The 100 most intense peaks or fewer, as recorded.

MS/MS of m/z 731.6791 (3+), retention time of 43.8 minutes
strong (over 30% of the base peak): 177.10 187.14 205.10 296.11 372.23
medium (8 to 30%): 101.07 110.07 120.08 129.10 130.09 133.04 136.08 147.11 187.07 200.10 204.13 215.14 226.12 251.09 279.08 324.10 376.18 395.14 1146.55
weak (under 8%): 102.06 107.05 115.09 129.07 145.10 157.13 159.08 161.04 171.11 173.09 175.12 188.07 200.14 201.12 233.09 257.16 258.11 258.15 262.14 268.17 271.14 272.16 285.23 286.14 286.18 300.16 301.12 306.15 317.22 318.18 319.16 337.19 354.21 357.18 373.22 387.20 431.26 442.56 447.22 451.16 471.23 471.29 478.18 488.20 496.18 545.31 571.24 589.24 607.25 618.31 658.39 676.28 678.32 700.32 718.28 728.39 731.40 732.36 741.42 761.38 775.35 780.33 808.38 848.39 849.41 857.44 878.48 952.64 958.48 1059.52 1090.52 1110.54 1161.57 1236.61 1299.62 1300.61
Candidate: C[Carbamidomethyl]YATIGEVGNADHM[Oxidation]NINLGK
Certainty: 0.90
Elemental formula: C91H145N27O32S2
Matched intensity: 37%
Bonds covered: 9 of 19
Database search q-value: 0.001
Measured neutral mass: 2192.015 Da
Fragment assignments: 147.11 -> y1; 204.13 -> y2; 317.22 -> y3; 431.26 -> y4; 658.39 -> y6; 1299.62 -> y12; 849.41 -> y16++; 324.10 -> b2; 395.14 -> b3; 496.18 -> b4; 129.10 -> y1-H2O; 130.09 -> y1-NH3; 741.42 -> y7-CH4SO; 878.48 -> y8-CH4SO; 1110.54 -> y10-H2O; 478.18 -> b4-H2O; 133.04 -> a1; 296.11 -> a2; 268.17 -> internal ATI-H2O; 271.14 -> internal VGN; 272.16 -> internal TIG; 286.14 -> internal GEV; 286.18 -> internal ATI; 300.16 -> internal IGE; 102.06 -> Imm-E; 110.07 -> Imm-H; 136.08 -> Imm-Y; 1300.61 -> y12 M+1
Looks chimeric with: GFLSTTEQEVPQK (2+, m/z 732.38): 205.10 -> b2; 318.18 -> b3; 372.23 -> y3; 471.29 -> y4; 728.39 -> y6; 857.44 -> y7

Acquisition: Digestion of the proteins employed trypsin. Run on Q Exactive.